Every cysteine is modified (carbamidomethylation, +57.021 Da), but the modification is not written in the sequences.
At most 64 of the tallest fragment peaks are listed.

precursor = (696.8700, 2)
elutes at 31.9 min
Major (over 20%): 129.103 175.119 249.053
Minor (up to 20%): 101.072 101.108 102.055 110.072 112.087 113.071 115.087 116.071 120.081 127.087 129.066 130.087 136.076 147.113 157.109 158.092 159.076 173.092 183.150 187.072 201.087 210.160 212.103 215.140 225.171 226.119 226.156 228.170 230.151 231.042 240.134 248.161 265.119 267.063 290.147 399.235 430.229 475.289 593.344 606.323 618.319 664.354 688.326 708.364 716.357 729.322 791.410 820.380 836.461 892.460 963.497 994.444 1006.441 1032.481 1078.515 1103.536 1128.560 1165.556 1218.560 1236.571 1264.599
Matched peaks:
mz,ion
147.113,y1
248.161,y2
475.289,y4
606.323,y5
791.410,y7
892.460,y8
963.497,y9
1078.515,y10
1165.556,y11
228.170,b2
430.229,b4
1032.481,b10
129.103,y1-H2O
130.087,y1-NH3
230.151,y2-H2O
210.160,b2-H2O
101.108,a1
101.072,Q immonium
Interpretation: KVSDATGQMNLTK - high, 90%
Share of listed intensity explained: 41% | Source protein: Macrophage-capping protein (CAPG, P40121) | Observed mass: 1391.725 Da

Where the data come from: Origin (species): Homo sapiens. The data were collected using HCD fragmentation.